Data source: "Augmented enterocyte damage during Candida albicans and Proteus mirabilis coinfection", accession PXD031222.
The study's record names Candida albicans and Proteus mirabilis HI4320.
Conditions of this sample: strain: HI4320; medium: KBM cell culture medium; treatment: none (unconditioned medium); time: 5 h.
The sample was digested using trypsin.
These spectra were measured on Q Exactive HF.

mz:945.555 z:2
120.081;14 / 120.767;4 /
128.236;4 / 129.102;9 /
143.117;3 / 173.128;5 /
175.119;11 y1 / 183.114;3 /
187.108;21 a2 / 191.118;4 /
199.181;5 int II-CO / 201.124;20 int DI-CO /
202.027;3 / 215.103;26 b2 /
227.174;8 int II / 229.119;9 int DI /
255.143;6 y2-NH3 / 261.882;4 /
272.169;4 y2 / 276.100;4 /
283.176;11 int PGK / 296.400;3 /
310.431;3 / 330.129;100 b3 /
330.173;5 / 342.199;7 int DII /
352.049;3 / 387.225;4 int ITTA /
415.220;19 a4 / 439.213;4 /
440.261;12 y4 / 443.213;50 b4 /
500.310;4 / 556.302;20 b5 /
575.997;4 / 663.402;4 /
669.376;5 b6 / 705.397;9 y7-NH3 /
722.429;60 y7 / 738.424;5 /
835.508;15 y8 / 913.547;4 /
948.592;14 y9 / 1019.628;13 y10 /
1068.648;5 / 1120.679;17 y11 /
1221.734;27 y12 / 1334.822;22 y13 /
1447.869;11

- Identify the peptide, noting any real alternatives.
  DVDIIITTALIPGKPAPR
Probability correct: 99%
Also possible: none found

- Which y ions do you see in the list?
  y1, y2, y4, y7, y8, y9, y10, y11, y12 and y13.

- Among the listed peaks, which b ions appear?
  b2, b3, b4, b5 and b6.

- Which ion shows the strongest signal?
  The m/z 330.129 peak is b3, meaning the first 3 residues (DVD), charge 1+.

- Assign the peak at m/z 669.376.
  The ion observed at m/z 669.376 is b6. It represents the first 6 residues (DVDIII), charge 1+.